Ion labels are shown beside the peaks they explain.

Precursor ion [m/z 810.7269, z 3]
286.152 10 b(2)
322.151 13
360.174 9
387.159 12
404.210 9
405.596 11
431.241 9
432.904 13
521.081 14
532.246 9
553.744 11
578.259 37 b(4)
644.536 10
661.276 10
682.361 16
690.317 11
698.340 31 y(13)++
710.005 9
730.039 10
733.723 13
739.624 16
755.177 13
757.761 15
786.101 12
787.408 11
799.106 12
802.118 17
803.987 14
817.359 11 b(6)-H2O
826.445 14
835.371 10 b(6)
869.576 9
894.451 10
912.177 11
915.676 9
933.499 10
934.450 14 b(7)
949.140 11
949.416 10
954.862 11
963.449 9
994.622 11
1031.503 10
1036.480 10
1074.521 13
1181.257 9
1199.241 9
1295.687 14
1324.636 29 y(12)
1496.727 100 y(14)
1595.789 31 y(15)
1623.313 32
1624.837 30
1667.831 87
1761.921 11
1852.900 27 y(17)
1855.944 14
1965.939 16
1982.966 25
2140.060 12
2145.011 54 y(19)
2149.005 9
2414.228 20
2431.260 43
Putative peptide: VWYEWAVTAPVC[Carbamidomethyl]SSIHNPTGR
Estimated confidence: very likely
Modifications: carbamidomethylation on C12
Molecular formula: C110H160N30O31S
Monoisotopic mass: 2429.1586 Da
Intensity explained: 31%
Bonds covered: 6 of 20
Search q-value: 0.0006
Observed mass: 2429.159 Da
Order not shown by the fragments: V1-W2, Y3-E4, W5-A6, P10-R21

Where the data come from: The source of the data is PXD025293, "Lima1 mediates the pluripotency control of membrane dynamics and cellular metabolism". Organism: Mus musculus. The study examines the role of Lima1 in mouse embryos and pluripotent stem cells, including its control by the naive pluripotency circuit and its function in membrane blebbing and mitochondrial energetics. This proteomics dataset identifies potential Lima1 interactors by proximity-dependent biotinylation followed by enrichment of biotinylated peptides. Sample conditions: treatment: proximity-dependent biotinylation of Lima1 interactors; extract: anti-biotin antibody enrichment of biotinylated peptides. Proteolysis was carried out with trypsin. MS instrument: timsTOF Pro. Peaks come from MaxQuant's processed lists, in which most multiply charged fragments are given as 1+.